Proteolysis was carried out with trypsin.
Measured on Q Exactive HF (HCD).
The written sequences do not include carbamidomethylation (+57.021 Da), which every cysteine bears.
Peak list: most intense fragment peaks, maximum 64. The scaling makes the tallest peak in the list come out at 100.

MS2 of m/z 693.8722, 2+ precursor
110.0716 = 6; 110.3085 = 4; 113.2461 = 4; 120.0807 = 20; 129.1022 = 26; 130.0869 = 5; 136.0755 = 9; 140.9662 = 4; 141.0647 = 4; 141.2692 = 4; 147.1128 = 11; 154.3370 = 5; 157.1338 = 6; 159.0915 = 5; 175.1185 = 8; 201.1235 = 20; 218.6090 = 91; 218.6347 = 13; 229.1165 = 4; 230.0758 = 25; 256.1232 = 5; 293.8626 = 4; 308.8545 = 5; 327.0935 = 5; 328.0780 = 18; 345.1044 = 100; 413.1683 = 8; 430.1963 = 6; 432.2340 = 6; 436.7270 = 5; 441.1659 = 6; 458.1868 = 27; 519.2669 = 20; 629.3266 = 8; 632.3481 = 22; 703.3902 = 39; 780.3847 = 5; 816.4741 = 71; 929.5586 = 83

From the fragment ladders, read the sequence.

The neutral mass calculated from the precursor m/z 693.8722 and charge 2+ is 1385.730 Da.

Beginning at water plus a proton (19.018), read the y ions from the C-terminus:
y1 175.1185: +156.1007 = R
y3 432.2340: +257.1155 = a gap that could be A + W, or E + Q
y4 519.2669: +87.0329 = S
y5 632.3481: +113.0812 = L/I
y6 703.3902: +71.0421 = A
y7 816.4741: +113.0839 = L/I
y8 929.5586: +113.0845 = L/I
Subtracting the last y ion from MH+: 457.18 = a gap (residues unknown)

Start at 1.007 (a proton) and follow the b series from the N-terminus:
b2 230.0758: +229.0685 = a gap that could be D + N
b3 345.1044: +115.0286 = D
b4 458.1868: +113.0824 = L/I

From these steps alone: [gap 229.0685]DLLLALS[gap 257.1155]R. Mass does not tell L from I, so L stands for either.

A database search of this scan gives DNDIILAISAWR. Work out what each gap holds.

DN accounts for the 229.0685 gap (calc. 229.070).
AW accounts for the 257.1155 gap (calc. 257.116).
Peptide mass: 1385.730 Da (calculated).

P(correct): 0.99
Annotated peaks:
- b3, 345.1044
- y8, 929.5586
- y7, 816.4741
- y6, 703.3902
- b4, 458.1868
- b2, 230.0758
- y5, 632.3481
- y4, 519.2669
- int. IS, 201.1235
- b3-NH3, 328.0780
- y1, 175.1185
- b4-NH3, 441.1659
- y3, 432.2340
- immonium W, 159.0915
- b3-H2O, 327.0935
- int. DI, 229.1165